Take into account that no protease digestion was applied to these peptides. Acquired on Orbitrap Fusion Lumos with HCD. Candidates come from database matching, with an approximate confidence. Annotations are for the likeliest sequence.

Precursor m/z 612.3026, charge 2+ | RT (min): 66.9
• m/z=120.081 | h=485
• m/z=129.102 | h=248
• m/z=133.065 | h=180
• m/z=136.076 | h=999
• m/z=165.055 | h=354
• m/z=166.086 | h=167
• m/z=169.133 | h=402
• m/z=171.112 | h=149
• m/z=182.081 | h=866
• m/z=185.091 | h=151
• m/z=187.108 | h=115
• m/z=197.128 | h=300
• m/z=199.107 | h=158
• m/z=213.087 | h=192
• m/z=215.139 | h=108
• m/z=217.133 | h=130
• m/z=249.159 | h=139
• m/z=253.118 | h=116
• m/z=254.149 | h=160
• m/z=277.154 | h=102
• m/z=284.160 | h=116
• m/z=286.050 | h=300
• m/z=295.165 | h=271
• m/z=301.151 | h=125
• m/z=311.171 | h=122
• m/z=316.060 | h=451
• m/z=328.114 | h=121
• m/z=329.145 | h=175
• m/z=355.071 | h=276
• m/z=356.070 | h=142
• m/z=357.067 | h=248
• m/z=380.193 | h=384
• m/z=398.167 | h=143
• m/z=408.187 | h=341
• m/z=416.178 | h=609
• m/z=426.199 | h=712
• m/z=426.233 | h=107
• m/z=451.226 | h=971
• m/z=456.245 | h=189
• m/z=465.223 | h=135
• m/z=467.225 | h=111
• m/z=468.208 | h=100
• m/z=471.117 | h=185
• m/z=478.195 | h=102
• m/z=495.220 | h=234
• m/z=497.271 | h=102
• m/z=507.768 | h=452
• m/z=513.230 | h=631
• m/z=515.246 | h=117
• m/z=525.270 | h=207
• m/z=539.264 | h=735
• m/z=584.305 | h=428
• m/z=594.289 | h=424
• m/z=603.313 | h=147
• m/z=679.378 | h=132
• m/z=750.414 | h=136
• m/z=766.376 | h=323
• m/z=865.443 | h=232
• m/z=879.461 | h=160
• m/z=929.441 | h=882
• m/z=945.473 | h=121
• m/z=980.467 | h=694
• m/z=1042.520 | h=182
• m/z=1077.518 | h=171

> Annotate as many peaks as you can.
182.081 (y1 +Y), 295.165 (y2 +I), 199.107 (b2 +PT), 456.245 (b4 +EK), 603.313 (b5 +F), 766.376 (b6 +Y), 929.441 (b7 +Y), 465.223 (b7^2), 1042.520 (b8 +I), 277.154 (y2-H2O), 171.112 (a2), 120.081 (imm(F)), 136.076 (imm(Y))

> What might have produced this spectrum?
#1 PTEKFYYIY: near certain, 99%